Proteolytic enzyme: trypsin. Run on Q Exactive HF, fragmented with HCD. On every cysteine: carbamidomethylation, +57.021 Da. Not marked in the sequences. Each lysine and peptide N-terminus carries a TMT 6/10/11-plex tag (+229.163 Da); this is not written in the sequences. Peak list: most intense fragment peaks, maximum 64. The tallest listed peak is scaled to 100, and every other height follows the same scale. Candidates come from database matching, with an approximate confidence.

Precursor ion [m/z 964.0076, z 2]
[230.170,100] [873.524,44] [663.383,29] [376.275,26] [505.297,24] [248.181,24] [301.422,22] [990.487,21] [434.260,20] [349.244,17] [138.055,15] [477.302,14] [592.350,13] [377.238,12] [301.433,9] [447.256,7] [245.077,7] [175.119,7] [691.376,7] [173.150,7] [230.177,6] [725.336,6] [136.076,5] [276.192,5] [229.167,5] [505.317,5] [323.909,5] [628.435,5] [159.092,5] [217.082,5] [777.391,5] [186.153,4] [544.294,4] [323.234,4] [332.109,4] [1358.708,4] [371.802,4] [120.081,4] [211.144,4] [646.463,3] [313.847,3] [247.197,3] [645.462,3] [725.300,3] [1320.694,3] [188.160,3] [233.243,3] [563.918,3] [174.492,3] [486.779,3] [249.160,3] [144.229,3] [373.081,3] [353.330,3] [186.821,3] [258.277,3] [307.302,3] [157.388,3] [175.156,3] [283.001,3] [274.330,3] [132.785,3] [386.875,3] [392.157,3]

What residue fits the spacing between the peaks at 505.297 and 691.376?
Delta = 186.079; match: tryptophan (W) (residue mass 186.079).

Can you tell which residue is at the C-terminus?
Lysine, symbol K.

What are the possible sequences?
FGAWM(+15.99)TDPLASEK
Probability correct: 0.99

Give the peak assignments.
  376.28 y1 +K
  505.32 y2 +E
  592.35 y3 +S
  663.38 y4 +A
  873.52 y6 +PL
  377.24 b1 +F
  434.26 b2 +G
  505.30 b3 +A
  691.38 b4 +W
  1358.71 y10-CH4SO
  990.49 b7-CH4SO
  349.24 a1
  477.30 a3
  120.08 imm. F
  159.09 imm. W
  230.17 intact tag

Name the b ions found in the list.
b1, b2, b3 and b4.

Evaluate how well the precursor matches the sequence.
Since the calculated m/z is 964.0054, the error works out to +2.3 ppm.

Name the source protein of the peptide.
Noelin-3 (Olfm3, P63056), residues 238 to 250.

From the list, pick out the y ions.
y1, y2, y3, y4 and y6.